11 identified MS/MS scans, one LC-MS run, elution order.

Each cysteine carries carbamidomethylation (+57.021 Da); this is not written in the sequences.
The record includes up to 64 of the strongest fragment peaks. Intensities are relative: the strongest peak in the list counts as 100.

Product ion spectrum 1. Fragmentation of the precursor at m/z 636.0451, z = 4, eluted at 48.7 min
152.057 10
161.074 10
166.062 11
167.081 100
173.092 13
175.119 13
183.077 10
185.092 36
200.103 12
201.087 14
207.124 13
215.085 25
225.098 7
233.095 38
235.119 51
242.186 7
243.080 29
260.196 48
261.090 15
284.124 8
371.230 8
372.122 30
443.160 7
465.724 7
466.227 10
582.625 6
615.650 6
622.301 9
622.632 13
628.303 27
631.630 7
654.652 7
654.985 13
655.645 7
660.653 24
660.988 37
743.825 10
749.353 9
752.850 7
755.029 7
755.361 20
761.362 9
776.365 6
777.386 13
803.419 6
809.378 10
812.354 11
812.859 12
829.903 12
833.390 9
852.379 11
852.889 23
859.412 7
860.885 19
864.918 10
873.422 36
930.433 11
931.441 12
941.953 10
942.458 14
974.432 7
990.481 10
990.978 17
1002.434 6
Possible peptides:
- EMEATPHSGQCNHGRPTYVELK 90%
Monoisotopic mass: 2540.1536 Da
Mass error: -0.9 ppm
Precursor neutral mass: 2540.151 Da
Matched peaks:
152.057 10 ?
161.074 10 ?
166.062 11 ?
167.081 100 ?
173.092 13 ?
175.119 13 ?
183.077 10 ?
185.092 36 ?
200.103 12 ?
201.087 14 ?
207.124 13 ?
215.085 25 ?
225.098 7 ?
233.095 38 a2
235.119 51 ?
242.186 7 y2-H2O
243.080 29 b2-H2O
260.196 48 y2
261.090 15 b2
284.124 8 ?
371.230 8 y3-H2O
372.122 30 b3-H2O
443.160 7 b4-H2O
465.724 7 ?
466.227 10 ?
582.625 6 ?
615.650 6 ?
622.301 9 ?
622.632 13 ?
628.303 27 y16^3
631.630 7 ?
654.652 7 ?
654.985 13 ?
655.645 7 ?
660.653 24 y17^3
660.988 37 y17^3 iso1
743.825 10 ?
749.353 9 ?
752.850 7 ?
755.029 7 ?
755.361 20 ?
761.362 9 ?
776.365 6 ?
777.386 13 ?
803.419 6 ?
809.378 10 ?
812.354 11 ?
812.859 12 ?
829.903 12 y14^2
833.390 9 ?
852.379 11 ?
852.889 23 ?
859.412 7 ?
860.885 19 ?
864.918 10 y15-NH3^2
873.422 36 y15^2
930.433 11 ?
931.441 12 ?
941.953 10 y16^2
942.458 14 y16^2 iso1
974.432 7 ?
990.481 10 y17^2
990.978 17 y17^2 iso1
1002.434 6 ?

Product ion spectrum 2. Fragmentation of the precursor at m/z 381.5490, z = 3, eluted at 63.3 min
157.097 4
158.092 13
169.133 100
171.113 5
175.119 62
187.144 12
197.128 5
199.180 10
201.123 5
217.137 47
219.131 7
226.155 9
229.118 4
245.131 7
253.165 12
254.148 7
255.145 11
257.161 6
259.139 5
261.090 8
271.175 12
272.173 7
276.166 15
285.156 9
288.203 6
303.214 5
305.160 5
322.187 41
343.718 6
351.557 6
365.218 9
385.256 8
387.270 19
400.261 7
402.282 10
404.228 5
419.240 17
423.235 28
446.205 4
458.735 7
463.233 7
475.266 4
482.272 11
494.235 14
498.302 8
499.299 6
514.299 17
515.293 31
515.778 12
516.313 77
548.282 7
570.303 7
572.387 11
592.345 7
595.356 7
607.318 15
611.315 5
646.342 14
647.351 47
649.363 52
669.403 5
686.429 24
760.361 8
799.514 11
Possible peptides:
- LLRPDEPFR 99%
Monoisotopic mass: 1141.6244 Da
Mass error: +0.7 ppm
Precursor neutral mass: 1141.625 Da
Matched peaks:
157.097 4 ?
158.092 13 y1-NH3
169.133 100 ?
171.113 5 ?
175.119 62 y1
187.144 12 ?
197.128 5 ?
199.180 10 a2
201.123 5 ?
217.137 47 ?
219.131 7 ?
226.155 9 ?
229.118 4 ?
245.131 7 ?
253.165 12 ?
254.148 7 ?
255.145 11 ?
257.161 6 ?
259.139 5 ?
261.090 8 ?
271.175 12 ?
272.173 7 ?
276.166 15 ?
285.156 9 ?
288.203 6 ?
303.214 5 ?
305.160 5 y2-NH3
322.187 41 y2
343.718 6 ?
351.557 6 ?
365.218 9 ?
385.256 8 ?
387.270 19 ?
400.261 7 ?
402.282 10 ?
404.228 5 ?
419.240 17 y3
423.235 28 ?
446.205 4 ?
458.735 7 y7^2
463.233 7 ?
475.266 4 ?
482.272 11 ?
494.235 14 ?
498.302 8 ?
499.299 6 ?
514.299 17 ?
515.293 31 ?
515.778 12 ?
516.313 77 ?
548.282 7 y4
570.303 7 ?
572.387 11 ?
592.345 7 ?
595.356 7 b5
607.318 15 ?
611.315 5 ?
646.342 14 ?
647.351 47 ?
649.363 52 ?
669.403 5 ?
686.429 24 ?
760.361 8 y6
799.514 11 ?
Probable second peptide in the scan: AGTIINGLVKR [z=3] - y2 303.214, y3 402.282, y5 572.387, y6 686.429, y7 799.514

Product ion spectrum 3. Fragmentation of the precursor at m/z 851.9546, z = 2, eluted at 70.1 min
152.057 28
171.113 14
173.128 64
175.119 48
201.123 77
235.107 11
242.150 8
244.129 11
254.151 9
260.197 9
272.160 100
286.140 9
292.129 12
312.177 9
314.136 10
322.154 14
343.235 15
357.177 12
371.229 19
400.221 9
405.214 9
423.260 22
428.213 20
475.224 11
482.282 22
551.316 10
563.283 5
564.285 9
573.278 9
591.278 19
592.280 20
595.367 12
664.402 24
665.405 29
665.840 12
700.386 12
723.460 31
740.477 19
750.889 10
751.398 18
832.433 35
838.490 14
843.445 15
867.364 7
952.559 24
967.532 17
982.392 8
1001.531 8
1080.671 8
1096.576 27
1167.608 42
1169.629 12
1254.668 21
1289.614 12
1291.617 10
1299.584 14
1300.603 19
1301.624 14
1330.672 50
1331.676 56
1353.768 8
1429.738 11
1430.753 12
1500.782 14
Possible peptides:
- WYGTDKPDLRNPIK 90%
Monoisotopic mass: 1701.8839 Da
Mass error: +6.3 ppm
Precursor neutral mass: 1701.895 Da
Matched peaks:
152.057 28 ?
171.113 14 ?
173.128 64 ?
175.119 48 ?
201.123 77 ?
235.107 11 ?
242.150 8 ?
244.129 11 ?
254.151 9 ?
260.197 9 y2
272.160 100 ?
286.140 9 ?
292.129 12 ?
312.177 9 ?
314.136 10 ?
322.154 14 a2
343.235 15 ?
357.177 12 ?
371.229 19 ?
400.221 9 ?
405.214 9 ?
423.260 22 ?
428.213 20 ?
475.224 11 ?
482.282 22 ?
551.316 10 ?
563.283 5 ?
564.285 9 ?
573.278 9 ?
591.278 19 ?
592.280 20 ?
595.367 12 ?
664.402 24 ?
665.405 29 ?
665.840 12 ?
700.386 12 ?
723.460 31 y6-NH3
740.477 19 y6
750.889 10 ?
751.398 18 ?
832.433 35 ?
838.490 14 y7-NH3
843.445 15 parent-NH3^2
867.364 7 ?
952.559 24 y8
967.532 17 ?
982.392 8 ?
1001.531 8 ?
1080.671 8 y9
1096.576 27 ?
1167.608 42 ?
1169.629 12 ?
1254.668 21 ?
1289.614 12 ?
1291.617 10 ?
1299.584 14 ?
1300.603 19 ?
1301.624 14 ?
1330.672 50 ?
1331.676 56 ?
1353.768 8 y12
1429.738 11 ?
1430.753 12 ?
1500.782 14 ?

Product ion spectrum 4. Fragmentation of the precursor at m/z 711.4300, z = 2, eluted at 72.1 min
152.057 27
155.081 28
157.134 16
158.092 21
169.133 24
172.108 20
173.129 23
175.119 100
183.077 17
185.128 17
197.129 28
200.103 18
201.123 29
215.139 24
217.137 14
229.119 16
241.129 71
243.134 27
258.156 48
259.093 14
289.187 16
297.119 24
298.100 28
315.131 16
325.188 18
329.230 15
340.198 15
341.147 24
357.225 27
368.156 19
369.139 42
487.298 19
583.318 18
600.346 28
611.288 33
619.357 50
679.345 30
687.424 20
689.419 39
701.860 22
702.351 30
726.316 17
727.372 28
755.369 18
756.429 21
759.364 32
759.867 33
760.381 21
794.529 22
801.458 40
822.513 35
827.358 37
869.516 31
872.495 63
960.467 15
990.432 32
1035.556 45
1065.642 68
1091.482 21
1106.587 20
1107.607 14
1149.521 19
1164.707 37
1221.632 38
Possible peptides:
- TRVPVIGVPVQTR 99%
Monoisotopic mass: 1420.8514 Da
Mass error: -4.2 ppm
Precursor neutral mass: 1420.845 Da
Matched peaks:
152.057 27 ?
155.081 28 ?
157.134 16 ?
158.092 21 y1-NH3
169.133 24 ?
172.108 20 ?
173.129 23 ?
175.119 100 y1
183.077 17 ?
185.128 17 ?
197.129 28 ?
200.103 18 ?
201.123 29 ?
215.139 24 ?
217.137 14 ?
229.119 16 ?
241.129 71 b2-NH3
243.134 27 ?
258.156 48 b2
259.093 14 ?
289.187 16 ?
297.119 24 ?
298.100 28 ?
315.131 16 ?
325.188 18 int PVQ
329.230 15 a3
340.198 15 b3-NH3
341.147 24 ?
357.225 27 b3
368.156 19 ?
369.139 42 ?
487.298 19 ?
583.318 18 y5-NH3
600.346 28 y5
611.288 33 ?
619.357 50 ?
679.345 30 ?
687.424 20 ?
689.419 39 ?
701.860 22 ?
702.351 30 ?
726.316 17 ?
727.372 28 ?
755.369 18 ?
756.429 21 y7
759.364 32 ?
759.867 33 ?
760.381 21 ?
794.529 22 a8
801.458 40 ?
822.513 35 b8
827.358 37 ?
869.516 31 y8
872.495 63 ?
960.467 15 ?
990.432 32 ?
1035.556 45 ?
1065.642 68 y10
1091.482 21 ?
1106.587 20 ?
1107.607 14 ?
1149.521 19 ?
1164.707 37 y11
1221.632 38 ?

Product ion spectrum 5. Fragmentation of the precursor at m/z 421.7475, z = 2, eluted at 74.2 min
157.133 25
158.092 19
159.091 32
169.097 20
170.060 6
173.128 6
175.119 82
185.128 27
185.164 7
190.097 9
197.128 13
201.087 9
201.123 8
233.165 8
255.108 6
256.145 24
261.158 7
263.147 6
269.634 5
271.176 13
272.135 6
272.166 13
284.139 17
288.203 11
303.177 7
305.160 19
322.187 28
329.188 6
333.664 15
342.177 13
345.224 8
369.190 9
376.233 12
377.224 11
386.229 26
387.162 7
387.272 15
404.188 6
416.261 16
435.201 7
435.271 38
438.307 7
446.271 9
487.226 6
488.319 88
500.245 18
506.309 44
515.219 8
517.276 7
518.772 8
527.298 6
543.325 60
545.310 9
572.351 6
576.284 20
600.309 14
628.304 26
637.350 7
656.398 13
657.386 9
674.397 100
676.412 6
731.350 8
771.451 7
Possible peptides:
- APWTVIR 99%
Monoisotopic mass: 841.4810 Da
Mass error: -0.7 ppm
Precursor neutral mass: 841.480 Da
Matched peaks:
157.133 25 ?
158.092 19 y1-NH3
159.091 32 Imm-W
169.097 20 b2
170.060 6 ?
173.128 6 int TV-CO
175.119 82 y1
185.128 27 ?
185.164 7 ?
190.097 9 ?
197.128 13 ?
201.087 9 ?
201.123 8 int TV
233.165 8 ?
255.108 6 ?
256.145 24 int PW-CO
261.158 7 ?
263.147 6 ?
269.634 5 ?
271.176 13 y2-NH3
272.135 6 ?
272.166 13 ?
284.139 17 int PW
288.203 11 y2
303.177 7 ?
305.160 19 ?
322.187 28 ?
329.188 6 y5-NH3^2
333.664 15 ?
342.177 13 ?
345.224 8 ?
369.190 9 ?
376.233 12 ?
377.224 11 y6-H2O^2
386.229 26 y6^2
387.162 7 ?
387.272 15 y3
404.188 6 ?
416.261 16 ?
435.201 7 ?
435.271 38 ?
438.307 7 ?
446.271 9 ?
487.226 6 ?
488.319 88 y4
500.245 18 ?
506.309 44 ?
515.219 8 ?
517.276 7 ?
518.772 8 ?
527.298 6 ?
543.325 60 ?
545.310 9 ?
572.351 6 ?
576.284 20 ?
600.309 14 ?
628.304 26 ?
637.350 7 ?
656.398 13 ?
657.386 9 ?
674.397 100 y5
676.412 6 ?
731.350 8 ?
771.451 7 y6
Probable second peptide in the scan: LDRDQMALFR [z=3] - y2 322.187, y3 435.271, b4 500.245, y4 506.309, b5 628.304, y5 637.350

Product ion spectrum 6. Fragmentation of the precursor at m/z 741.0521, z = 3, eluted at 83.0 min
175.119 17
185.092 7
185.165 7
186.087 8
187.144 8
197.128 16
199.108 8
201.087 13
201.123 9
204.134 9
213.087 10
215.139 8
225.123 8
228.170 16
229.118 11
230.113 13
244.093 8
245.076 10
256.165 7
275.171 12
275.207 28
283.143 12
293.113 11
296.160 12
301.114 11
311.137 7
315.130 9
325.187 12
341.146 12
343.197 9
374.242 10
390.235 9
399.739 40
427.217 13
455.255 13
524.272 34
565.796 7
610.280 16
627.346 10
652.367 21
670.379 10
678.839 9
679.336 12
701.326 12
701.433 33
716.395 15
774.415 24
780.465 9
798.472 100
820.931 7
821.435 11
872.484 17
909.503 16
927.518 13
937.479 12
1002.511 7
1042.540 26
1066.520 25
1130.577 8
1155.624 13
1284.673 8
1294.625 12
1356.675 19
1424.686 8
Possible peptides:
- VKVDGQFYELDEPPTLDKK 98%
Monoisotopic mass: 2220.1314 Da
Mass error: +1.4 ppm
Precursor neutral mass: 2220.134 Da
Matched peaks:
175.119 17 ?
185.092 7 ?
185.165 7 ?
186.087 8 int GQ
187.144 8 int TL-CO
197.128 16 int TL-H2O
199.108 8 int PT
201.087 13 ?
201.123 9 int LD-CO
204.134 9 ?
213.087 10 ?
215.139 8 int TL
225.123 8 ?
228.170 16 b2
229.118 11 int LD
230.113 13 ?
244.093 8 ?
245.076 10 int DE
256.165 7 ?
275.171 12 ?
275.207 28 y2
283.143 12 int FY-CO
293.113 11 int YE
296.160 12 int PPT
301.114 11 int DGQ
311.137 7 int FY
315.130 9 ?
325.187 12 ?
341.146 12 ?
343.197 9 int KVD
374.242 10 ?
390.235 9 y3
399.739 40 y7^2
427.217 13 int PTLD
455.255 13 y8-H2O^2
524.272 34 int PPTLD
565.796 7 ?
610.280 16 ?
627.346 10 b6
652.367 21 int PPTLDK
670.379 10 ?
678.839 9 ?
679.336 12 ?
701.326 12 ?
701.433 33 ?
716.395 15 ?
774.415 24 b7
780.465 9 y7-H2O
798.472 100 y7
820.931 7 ?
821.435 11 ?
872.484 17 ?
909.503 16 y8-H2O
927.518 13 y8
937.479 12 b8
1002.511 7 ?
1042.540 26 y9
1066.520 25 b9
1130.577 8 ?
1155.624 13 y10
1284.673 8 y11
1294.625 12 b11
1356.675 19 ?
1424.686 8 ?

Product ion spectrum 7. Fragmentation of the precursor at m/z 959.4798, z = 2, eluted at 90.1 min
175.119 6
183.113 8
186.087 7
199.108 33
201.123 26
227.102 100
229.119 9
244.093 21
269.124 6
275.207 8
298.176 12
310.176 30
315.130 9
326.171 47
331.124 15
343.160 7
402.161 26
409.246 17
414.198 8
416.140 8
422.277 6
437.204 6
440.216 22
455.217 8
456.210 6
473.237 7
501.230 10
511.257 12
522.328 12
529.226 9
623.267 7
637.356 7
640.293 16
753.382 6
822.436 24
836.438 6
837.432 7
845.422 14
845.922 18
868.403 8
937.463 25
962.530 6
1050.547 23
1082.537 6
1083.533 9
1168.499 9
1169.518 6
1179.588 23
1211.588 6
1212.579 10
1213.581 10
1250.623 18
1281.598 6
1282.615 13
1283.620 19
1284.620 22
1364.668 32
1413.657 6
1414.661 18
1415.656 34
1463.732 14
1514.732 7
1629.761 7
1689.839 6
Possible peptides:
- EVPEVNAEIDGQDIVYK 99%
Monoisotopic mass: 1916.9367 Da
Mass error: +4.3 ppm
Precursor neutral mass: 1916.945 Da
Matched peaks:
175.119 6 ?
183.113 8 ?
186.087 7 ?
199.108 33 ?
201.123 26 a2
227.102 100 ?
229.119 9 b2
244.093 21 ?
269.124 6 ?
275.207 8 ?
298.176 12 a3
310.176 30 y2
315.130 9 int NAE
326.171 47 b3
331.124 15 ?
343.160 7 int EVN
402.161 26 ?
409.246 17 y3
414.198 8 int EVNA
416.140 8 int DGQD
422.277 6 ?
437.204 6 b4-H2O
440.216 22 int PEVN
455.217 8 b4
456.210 6 ?
473.237 7 ?
501.230 10 ?
511.257 12 ?
522.328 12 y4
529.226 9 ?
623.267 7 ?
637.356 7 y5
640.293 16 int PEVNAE
753.382 6 ?
822.436 24 y7
836.438 6 ?
837.432 7 ?
845.422 14 y15^2
845.922 18 y15^2 iso1
868.403 8 b8
937.463 25 y8
962.530 6 ?
1050.547 23 y9
1082.537 6 ?
1083.533 9 ?
1168.499 9 ?
1169.518 6 ?
1179.588 23 y10
1211.588 6 ?
1212.579 10 ?
1213.581 10 ?
1250.623 18 y11
1281.598 6 b12
1282.615 13 ?
1283.620 19 ?
1284.620 22 ?
1364.668 32 y12
1413.657 6 ?
1414.661 18 ?
1415.656 34 ?
1463.732 14 y13
1514.732 7 ?
1629.761 7 ?
1689.839 6 y15

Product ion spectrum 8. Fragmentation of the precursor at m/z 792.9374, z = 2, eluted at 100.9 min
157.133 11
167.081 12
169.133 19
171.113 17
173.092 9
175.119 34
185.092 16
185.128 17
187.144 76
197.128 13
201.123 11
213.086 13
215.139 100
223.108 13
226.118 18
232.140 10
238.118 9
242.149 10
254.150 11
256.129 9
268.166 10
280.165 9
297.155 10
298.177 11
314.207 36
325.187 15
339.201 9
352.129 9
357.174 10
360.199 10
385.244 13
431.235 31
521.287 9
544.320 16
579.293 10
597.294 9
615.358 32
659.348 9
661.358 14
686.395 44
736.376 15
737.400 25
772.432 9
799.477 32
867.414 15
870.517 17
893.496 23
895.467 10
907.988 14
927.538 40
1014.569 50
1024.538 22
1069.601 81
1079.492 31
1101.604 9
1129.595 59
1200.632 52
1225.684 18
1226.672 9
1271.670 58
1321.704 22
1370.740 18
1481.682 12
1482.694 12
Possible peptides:
- TLVAADSGALAALAQGR 99%
Monoisotopic mass: 1583.8631 Da
Mass error: -1.8 ppm
Precursor neutral mass: 1583.860 Da
Matched peaks:
157.133 11 int AL-CO
167.081 12 ?
169.133 19 ?
171.113 17 int VA
173.092 9 ?
175.119 34 y1
185.092 16 ?
185.128 17 int AL
187.144 76 a2
197.128 13 b2-H2O
201.123 11 ?
213.086 13 ?
215.139 100 b2
223.108 13 ?
226.118 18 ?
232.140 10 y2
238.118 9 ?
242.149 10 int VAA
254.150 11 ?
256.129 9 ?
268.166 10 ?
280.165 9 ?
297.155 10 ?
298.177 11 ?
314.207 36 b3
325.187 15 ?
339.201 9 ?
352.129 9 ?
357.174 10 ?
360.199 10 y3
385.244 13 b4
431.235 31 y4
521.287 9 ?
544.320 16 y5
579.293 10 ?
597.294 9 ?
615.358 32 y6
659.348 9 ?
661.358 14 ?
686.395 44 y7
736.376 15 ?
737.400 25 ?
772.432 9 ?
799.477 32 y8
867.414 15 ?
870.517 17 y9
893.496 23 ?
895.467 10 ?
907.988 14 ?
927.538 40 y10
1014.569 50 y11
1024.538 22 ?
1069.601 81 ?
1079.492 31 ?
1101.604 9 ?
1129.595 59 y12
1200.632 52 y13
1225.684 18 b14
1226.672 9 ?
1271.670 58 y14
1321.704 22 ?
1370.740 18 y15
1481.682 12 ?
1482.694 12 ?

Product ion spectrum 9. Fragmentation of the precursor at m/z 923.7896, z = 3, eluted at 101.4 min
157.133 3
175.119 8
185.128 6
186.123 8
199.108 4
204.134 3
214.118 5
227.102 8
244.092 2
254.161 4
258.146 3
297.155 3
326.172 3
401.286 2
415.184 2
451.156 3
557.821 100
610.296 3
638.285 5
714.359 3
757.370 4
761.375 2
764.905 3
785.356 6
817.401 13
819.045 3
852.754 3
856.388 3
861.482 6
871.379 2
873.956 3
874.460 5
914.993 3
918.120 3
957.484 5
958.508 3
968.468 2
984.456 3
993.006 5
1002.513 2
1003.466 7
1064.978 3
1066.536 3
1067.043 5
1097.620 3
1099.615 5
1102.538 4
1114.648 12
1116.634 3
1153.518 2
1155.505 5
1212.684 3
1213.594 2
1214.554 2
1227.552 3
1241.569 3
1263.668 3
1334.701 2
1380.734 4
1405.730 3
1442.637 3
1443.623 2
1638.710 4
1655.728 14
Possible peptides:
- NVTADHFAGAAADEVADPRPYAELLR 90%
Monoisotopic mass: 2768.3518 Da
Mass error: -1.7 ppm
Precursor neutral mass: 2768.347 Da
Matched peaks:
157.133 3 ?
175.119 8 y1
185.128 6 ?
186.123 8 a2
199.108 4 ?
204.134 3 ?
214.118 5 b2
227.102 8 ?
244.092 2 ?
254.161 4 int PR
258.146 3 ?
297.155 3 b3-H2O
326.172 3 ?
401.286 2 y3
415.184 2 int ADEV
451.156 3 ?
557.821 100 y9^2
610.296 3 a6
638.285 5 b6
714.359 3 int PRPYAE
757.370 4 ?
761.375 2 ?
764.905 3 y13^2
785.356 6 b7
817.401 13 ?
819.045 3 ?
852.754 3 y24^3
856.388 3 b8
861.482 6 y7
871.379 2 ?
873.956 3 ?
874.460 5 ?
914.993 3 ?
918.120 3 parent-NH3^3
957.484 5 y18^2
958.508 3 ?
968.468 2 ?
984.456 3 b10
993.006 5 y19^2
1002.513 2 ?
1003.466 7 b20^2
1064.978 3 ?
1066.536 3 y20^2
1067.043 5 y20^2 iso1
1097.620 3 y9-NH3
1099.615 5 ?
1102.538 4 ?
1114.648 12 y9
1116.634 3 ?
1153.518 2 ?
1155.505 5 ?
1212.684 3 ?
1213.594 2 ?
1214.554 2 ?
1227.552 3 ?
1241.569 3 b13
1263.668 3 ?
1334.701 2 ?
1380.734 4 ?
1405.730 3 ?
1442.637 3 ?
1443.623 2 ?
1638.710 4 b17-NH3
1655.728 14 b17

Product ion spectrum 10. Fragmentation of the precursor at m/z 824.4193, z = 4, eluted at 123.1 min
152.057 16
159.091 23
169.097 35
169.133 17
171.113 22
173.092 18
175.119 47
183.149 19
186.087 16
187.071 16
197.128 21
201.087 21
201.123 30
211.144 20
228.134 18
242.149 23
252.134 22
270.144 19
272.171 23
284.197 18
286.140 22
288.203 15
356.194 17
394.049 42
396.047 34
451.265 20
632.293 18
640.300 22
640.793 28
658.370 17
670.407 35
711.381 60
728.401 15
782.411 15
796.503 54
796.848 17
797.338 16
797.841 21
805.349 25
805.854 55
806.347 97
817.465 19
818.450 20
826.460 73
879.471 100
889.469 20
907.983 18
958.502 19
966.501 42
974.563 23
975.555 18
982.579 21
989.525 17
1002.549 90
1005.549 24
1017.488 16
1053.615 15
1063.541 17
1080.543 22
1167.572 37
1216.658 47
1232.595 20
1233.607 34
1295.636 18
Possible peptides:
- GFRLPVFGQPATALAEADSAQSNSPAPYYLR 90%
Monoisotopic mass: 3293.6469 Da
Mass error: +0.4 ppm
Precursor neutral mass: 3293.648 Da
Matched peaks:
152.057 16 ?
159.091 23 ?
169.097 35 ?
169.133 17 ?
171.113 22 ?
173.092 18 ?
175.119 47 y1
183.149 19 ?
186.087 16 ?
187.071 16 ?
197.128 21 ?
201.087 21 ?
201.123 30 ?
211.144 20 ?
228.134 18 ?
242.149 23 ?
252.134 22 int PAT-H2O
270.144 19 int PAT
272.171 23 ?
284.197 18 ?
286.140 22 ?
288.203 15 y2
356.194 17 y5^2
394.049 42 ?
396.047 34 ?
451.265 20 y3
632.293 18 ?
640.300 22 ?
640.793 28 ?
658.370 17 ?
670.407 35 b6
711.381 60 y5
728.401 15 b14^2
782.411 15 y6
796.503 54 ?
796.848 17 ?
797.338 16 ?
797.841 21 ?
805.349 25 ?
805.854 55 ?
806.347 97 ?
817.465 19 b7
818.450 20 ?
826.460 73 ?
879.471 100 y7
889.469 20 ?
907.983 18 ?
958.502 19 ?
966.501 42 y8
974.563 23 ?
975.555 18 ?
982.579 21 ?
989.525 17 ?
1002.549 90 b9
1005.549 24 ?
1017.488 16 ?
1053.615 15 ?
1063.541 17 ?
1080.543 22 y9
1167.572 37 y10
1216.658 47 ?
1232.595 20 ?
1233.607 34 ?
1295.636 18 y11

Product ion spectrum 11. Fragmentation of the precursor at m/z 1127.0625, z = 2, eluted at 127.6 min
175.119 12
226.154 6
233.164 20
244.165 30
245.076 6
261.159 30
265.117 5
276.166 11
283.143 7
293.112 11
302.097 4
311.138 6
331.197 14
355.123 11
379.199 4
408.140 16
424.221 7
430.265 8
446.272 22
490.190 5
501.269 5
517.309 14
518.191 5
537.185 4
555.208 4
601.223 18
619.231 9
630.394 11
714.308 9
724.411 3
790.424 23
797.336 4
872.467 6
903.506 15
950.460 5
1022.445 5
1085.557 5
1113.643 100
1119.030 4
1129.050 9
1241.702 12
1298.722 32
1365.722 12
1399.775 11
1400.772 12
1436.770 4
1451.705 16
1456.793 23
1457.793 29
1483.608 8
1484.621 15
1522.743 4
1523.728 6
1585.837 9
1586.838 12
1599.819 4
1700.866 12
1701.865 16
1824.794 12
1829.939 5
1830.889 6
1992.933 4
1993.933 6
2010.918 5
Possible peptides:
- LFYEDEGTGQPLLCLAGLTR 99%
Monoisotopic mass: 2252.1147 Da
Mass error: -1.9 ppm
Precursor neutral mass: 2252.110 Da
Matched peaks:
175.119 12 y1
226.154 6 ?
233.164 20 a2
244.165 30 ?
245.076 6 int ED
261.159 30 b2
265.117 5 int YE-CO
276.166 11 y2
283.143 7 int FY-CO
293.112 11 int YE
302.097 4 int DEG
311.138 6 int FY
331.197 14 ?
355.123 11 ?
379.199 4 ?
408.140 16 int YED
424.221 7 b3
430.265 8 ?
446.272 22 y4
490.190 5 ?
501.269 5 ?
517.309 14 y5
518.191 5 ?
537.185 4 int YEDE
555.208 4 int FYED
601.223 18 ?
619.231 9 ?
630.394 11 y6
714.308 9 ?
724.411 3 ?
790.424 23 y7
797.336 4 b6
872.467 6 ?
903.506 15 y8
950.460 5 ?
1022.445 5 ?
1085.557 5 ?
1113.643 100 y10
1119.030 4 ?
1129.050 9 ?
1241.702 12 y11
1298.722 32 y12
1365.722 12 ?
1399.775 11 y13
1400.772 12 y13 iso1
1436.770 4 ?
1451.705 16 ?
1456.793 23 y14
1457.793 29 y14 iso1
1483.608 8 ?
1484.621 15 ?
1522.743 4 ?
1523.728 6 ?
1585.837 9 y15
1586.838 12 y15 iso1
1599.819 4 ?
1700.866 12 y16
1701.865 16 y16 iso1
1824.794 12 ?
1829.939 5 ?
1830.889 6 ?
1992.933 4 ?
1993.933 6 ?
2010.918 5 ?

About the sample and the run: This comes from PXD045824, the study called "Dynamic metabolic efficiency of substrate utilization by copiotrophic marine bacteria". Species listed for the study: Alteromonas macleodii and Ruegeria pomeroyi DSS-3. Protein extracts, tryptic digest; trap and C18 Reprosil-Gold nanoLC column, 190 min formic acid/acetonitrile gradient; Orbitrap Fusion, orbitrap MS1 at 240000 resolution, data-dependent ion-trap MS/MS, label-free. Conditions of this sample: strain: DSS-3; material: cells; medium: glucose + acetate. Digest: trypsin. The experiment used Orbitrap Fusion as its mass spectrometer.